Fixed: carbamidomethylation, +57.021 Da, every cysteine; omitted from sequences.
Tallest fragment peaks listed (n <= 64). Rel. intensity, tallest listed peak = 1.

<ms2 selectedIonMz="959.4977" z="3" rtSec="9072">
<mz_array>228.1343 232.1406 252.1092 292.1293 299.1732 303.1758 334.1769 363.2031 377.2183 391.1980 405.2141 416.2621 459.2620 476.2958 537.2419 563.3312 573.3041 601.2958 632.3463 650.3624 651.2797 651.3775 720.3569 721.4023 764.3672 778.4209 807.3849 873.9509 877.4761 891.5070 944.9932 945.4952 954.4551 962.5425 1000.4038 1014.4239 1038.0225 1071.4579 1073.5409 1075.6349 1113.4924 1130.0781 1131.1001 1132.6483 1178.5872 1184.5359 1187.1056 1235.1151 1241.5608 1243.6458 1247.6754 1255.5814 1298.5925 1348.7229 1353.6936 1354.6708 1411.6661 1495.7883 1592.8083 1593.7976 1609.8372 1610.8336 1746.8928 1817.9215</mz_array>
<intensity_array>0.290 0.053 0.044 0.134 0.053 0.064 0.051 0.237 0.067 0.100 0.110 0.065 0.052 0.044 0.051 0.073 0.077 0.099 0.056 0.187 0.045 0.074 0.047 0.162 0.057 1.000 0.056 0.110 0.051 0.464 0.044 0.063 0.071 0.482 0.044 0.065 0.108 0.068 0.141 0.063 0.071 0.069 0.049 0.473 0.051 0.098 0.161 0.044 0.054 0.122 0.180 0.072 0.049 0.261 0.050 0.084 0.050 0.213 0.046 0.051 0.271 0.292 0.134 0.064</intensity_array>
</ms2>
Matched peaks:
b3 228.1343
y2 232.1406
int HN 252.1092
int AGY 292.1293
int NLA 299.1732
y3 303.1758
int GYL 334.1769
a4 363.2031
b4 391.1980
int AGYL 405.2141
y4 416.2621
y5 563.3312
b6-NH3 601.2958
y6-H2O 632.3463
y6 650.3624
y7 721.4023
y8 778.4209
y17++ 873.9509
y9 891.5070
y19++ 944.9932
y19++ M+1 945.4952
y10 962.5425
y21++ 1038.0225
y22++ 1073.5409
y11 1075.6349
y23++ 1130.0781
y12 1132.6483
y24-NH3++ 1178.5872
y24++ 1187.1056
y25++ 1243.6458
y13 1247.6754
y14 1348.7229
y27++ 1353.6936
y15 1495.7883
y16-NH3 1592.8083
y16 1609.8372
y16 M+1 1610.8336
y17 1746.8928
y18 1817.9215
Likeliest peptide: VAGYLNLAADAAHNFTDGLAIGASFLAGR
Estimated confidence: very strong, 99%
Alternatives: none
Modifications: none; Elemental formula: C129H198N36O39; Monoisotopic mass: 2875.4617 Da; Precursor error: +3.3 ppm; Intensity explained: 82%; Bonds covered: 25 of 28; Neutral mass: 2875.471 Da; Order not fixed by the main ion series: V1-A2, A9-D10, G28-R29

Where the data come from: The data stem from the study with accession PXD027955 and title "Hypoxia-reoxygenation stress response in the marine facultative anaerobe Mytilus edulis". In terms of species, the sample is from Mytilus edulis. Conditions of this sample: material: digestive gland mitochondria; extract: phosphoprotein enrichment; treatment: hypoxia-reoxygenation (10 min anoxia, 15 min reoxygenation). Peptides were generated by digestion with trypsin. Data acquired on Q Exactive.